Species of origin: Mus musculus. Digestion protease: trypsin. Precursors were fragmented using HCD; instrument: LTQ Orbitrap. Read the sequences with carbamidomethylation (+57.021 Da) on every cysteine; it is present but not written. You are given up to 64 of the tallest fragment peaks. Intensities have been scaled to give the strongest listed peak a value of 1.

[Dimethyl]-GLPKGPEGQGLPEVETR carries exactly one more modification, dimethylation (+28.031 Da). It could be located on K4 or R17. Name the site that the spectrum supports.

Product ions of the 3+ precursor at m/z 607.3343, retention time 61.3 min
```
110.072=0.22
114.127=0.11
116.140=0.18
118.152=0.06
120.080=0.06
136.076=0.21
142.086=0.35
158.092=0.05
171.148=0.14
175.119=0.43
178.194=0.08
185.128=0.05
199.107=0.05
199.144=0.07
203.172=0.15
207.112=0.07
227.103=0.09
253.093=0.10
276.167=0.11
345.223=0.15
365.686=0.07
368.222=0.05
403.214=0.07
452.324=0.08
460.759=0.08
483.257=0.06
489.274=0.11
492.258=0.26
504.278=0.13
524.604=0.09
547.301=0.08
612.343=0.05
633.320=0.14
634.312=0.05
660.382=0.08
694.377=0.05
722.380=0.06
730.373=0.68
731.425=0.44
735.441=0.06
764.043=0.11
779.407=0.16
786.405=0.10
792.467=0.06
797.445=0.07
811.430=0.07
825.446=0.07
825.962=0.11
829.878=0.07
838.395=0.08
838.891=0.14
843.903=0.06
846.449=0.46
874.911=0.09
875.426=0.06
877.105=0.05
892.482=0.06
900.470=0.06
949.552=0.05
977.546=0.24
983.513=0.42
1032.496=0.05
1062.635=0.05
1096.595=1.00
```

The site is K4, that is, [Dimethyl]-GLPK[Dimethyl]GPEGQGLPEVETR. Checked against y1 at 175.119, y6 at 730.373 and b10 at 977.546: K4 fits, no fit for R17.

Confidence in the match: 0.90
Fragment ions: 730.373 is y6 | 175.119 is y1 | 977.546 is b10 | 633.320 is y5 | 171.148 is a2 | 504.278 is y4 | 489.274 is b10 2+ | 276.167 is y2 | 460.759 is b9 2+ | 452.324 is b4 | 365.686 is y6 2+ | 811.430 is y15 2+ | 825.446 is y7-H2O | 199.144 is b2 | 792.467 is b8 | 900.470 is y8 | 735.441 is b7 | 158.092 is y1-NH3 | 368.222 is b7 2+ | 949.552 is a10